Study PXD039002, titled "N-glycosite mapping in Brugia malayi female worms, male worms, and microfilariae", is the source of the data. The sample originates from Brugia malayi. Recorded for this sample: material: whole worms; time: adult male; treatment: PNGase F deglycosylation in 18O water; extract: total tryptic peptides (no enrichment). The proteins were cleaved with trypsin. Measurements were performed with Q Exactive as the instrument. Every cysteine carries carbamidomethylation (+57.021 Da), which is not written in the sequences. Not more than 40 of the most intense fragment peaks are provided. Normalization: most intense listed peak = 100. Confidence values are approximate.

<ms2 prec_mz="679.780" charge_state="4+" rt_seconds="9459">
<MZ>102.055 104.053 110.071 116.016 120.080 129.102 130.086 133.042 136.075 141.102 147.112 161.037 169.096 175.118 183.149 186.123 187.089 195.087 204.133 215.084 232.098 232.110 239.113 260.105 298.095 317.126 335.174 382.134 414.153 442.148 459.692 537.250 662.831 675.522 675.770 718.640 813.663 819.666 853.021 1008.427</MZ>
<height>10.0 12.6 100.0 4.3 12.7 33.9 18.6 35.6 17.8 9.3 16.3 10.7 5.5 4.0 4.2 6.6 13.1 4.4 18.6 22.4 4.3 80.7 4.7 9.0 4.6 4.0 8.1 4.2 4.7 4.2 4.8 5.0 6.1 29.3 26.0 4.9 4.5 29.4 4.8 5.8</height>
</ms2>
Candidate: CVGSCHGGSTGTHQEKDHEDAMMGK [probable]
Mods: only the fixed ones | Monoisotopic mass: 2715.0894 Da | Intensity explained: 78% | Cleavages seen: 8 of 24 | Source protein: Uncharacterized protein (Bm1_46770, A8Q956) | Protein positions: 29-53 | Taxon: Brugia malayi | Observed mass: 2715.091 Da
Peak labels: 102.055 imm(E), 104.053 imm(M), 110.071 imm(H), 129.102 y1-18, 130.086 y1-17, 133.042 a1, 147.112 y1, 186.123 y2-18, 195.087 HG internal, 204.133 y2, 232.110 a2, 239.113 TH internal, 260.105 b2, 298.095 CH internal, 317.126 b3, 335.174 y3, 382.134 DHE internal, 442.148 GSCH internal, 459.692 y8^2, 537.250 y5, 675.522 prec-17^4, 675.770 prec-17^4 isotope, 819.666 y23^3, 1008.427 y19^2